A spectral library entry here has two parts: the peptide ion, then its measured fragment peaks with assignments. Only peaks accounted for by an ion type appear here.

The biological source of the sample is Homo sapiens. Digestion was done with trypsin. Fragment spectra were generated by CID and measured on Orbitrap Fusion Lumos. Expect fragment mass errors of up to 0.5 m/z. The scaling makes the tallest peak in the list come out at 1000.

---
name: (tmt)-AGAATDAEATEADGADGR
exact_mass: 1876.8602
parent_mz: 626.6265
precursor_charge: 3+
mz: [232.11,347.19,418.21,446.30,458.74,472.82,475.31,476.18,481.67,494.27,500.46,535.89,544.95,590.28,591.27,600.35,609.40,620.70,635.86,643.35,644.86,661.25,662.31,702.54,716.43,730.95,766.43,772.32,787.38,790.31,791.26,823.88,891.41,916.48,917.43,944.43,962.42,987.55,988.50,1088.60]
ab: [84,148,69,49,156,87,217,23,33,259,27,273,299,319,86,1000,230,271,60,45,314,465,80,94,79,190,412,36,68,154,23,78,133,141,21,47,37,98,22,39]
annotation: ["y2+","y3+","y4+","y9++","b8++","y10-H2O++","y5+","y5+ isotope","y10++","b9++","b4+","b10-H2O++","b10++","y6+","y6+ isotope","b11-H2O++","b11++","precursor-H2O+++","b12-H2O++","y7-H2O+","b12++","y7+","y7+ isotope","b13++","b6+","b14++","b15++","y8-H2O+","b7+","y8+","y8+ isotope","b16++","y9+","b8+","b8+ isotope","y10-H2O+","y10+","b9+","b9+ isotope","b10+"]
How sure: very strong

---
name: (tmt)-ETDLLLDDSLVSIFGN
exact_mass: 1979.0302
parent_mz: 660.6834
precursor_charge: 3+
mz: [337.14,450.18,537.30,547.26,575.35,616.40,636.38,637.25,672.89,688.42,689.34,722.47,749.36,765.98,801.52,802.56,813.53,822.58,836.50,896.08,914.55,924.52,951.44,1066.55]
ab: [151,133,327,124,49,248,370,35,200,141,68,1000,49,424,238,64,611,100,36,386,79,246,48,67]
annotation: ["y3+","y4+","y5+","a3+","b3+","b9++","y6+","y6+ isotope","b10++","b4+","b4+ isotope","b11++","y7+","b12++","b5+","b5+ isotope","b13-H2O++","b13++","y8+","b14++","b6+","b15++","y9+","y10+"]
How sure: very strong